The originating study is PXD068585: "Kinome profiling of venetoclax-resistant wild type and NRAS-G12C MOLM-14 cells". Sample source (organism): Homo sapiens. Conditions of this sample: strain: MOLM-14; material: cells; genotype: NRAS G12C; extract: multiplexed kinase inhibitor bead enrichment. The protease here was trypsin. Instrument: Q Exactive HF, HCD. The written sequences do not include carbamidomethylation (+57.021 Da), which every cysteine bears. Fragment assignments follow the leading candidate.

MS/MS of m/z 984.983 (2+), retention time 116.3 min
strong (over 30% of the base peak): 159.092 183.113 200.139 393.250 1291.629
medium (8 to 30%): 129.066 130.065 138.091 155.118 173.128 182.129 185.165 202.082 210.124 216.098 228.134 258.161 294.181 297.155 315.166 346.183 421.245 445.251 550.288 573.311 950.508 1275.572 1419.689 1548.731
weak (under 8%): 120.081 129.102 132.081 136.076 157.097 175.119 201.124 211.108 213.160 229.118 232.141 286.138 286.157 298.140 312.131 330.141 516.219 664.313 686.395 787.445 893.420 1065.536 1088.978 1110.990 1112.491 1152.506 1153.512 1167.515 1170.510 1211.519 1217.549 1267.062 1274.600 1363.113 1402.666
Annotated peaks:
y1 +R	175.119
y2 +G	232.141
y3 +N	346.183
y4 +V	445.251
y5 +Q	573.311
y6 +L	686.395
y7 +T	787.445
y8 +Y	950.508
y9 +D	1065.536
y11 +PE	1291.629
y12 +Q	1419.689
y13 +E	1548.731
b4	421.245
b5 +E	550.288
y11-NH3	1274.600
y12-NH3	1402.666
a3	294.181
a4	393.250
imm. Y	136.076
Candidate: [Gln->pyro-Glu]-QPLVEQPEDYTLQVNGR
How sure: 99%
Runners-up: -
Modifications: cyclisation to pyroglutamate on the N-terminus | Molecular formula: C86H133N23O30 | Matched intensity: 31% | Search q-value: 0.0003 | Protein: Phosphatidylinositol 4,5-bisphosphate 3-kinase catalytic subunit delta isoform (PIK3CD, O00329) | Position in protein: 230-246 | Species: Homo sapiens | Neutral mass: 1967.951 Da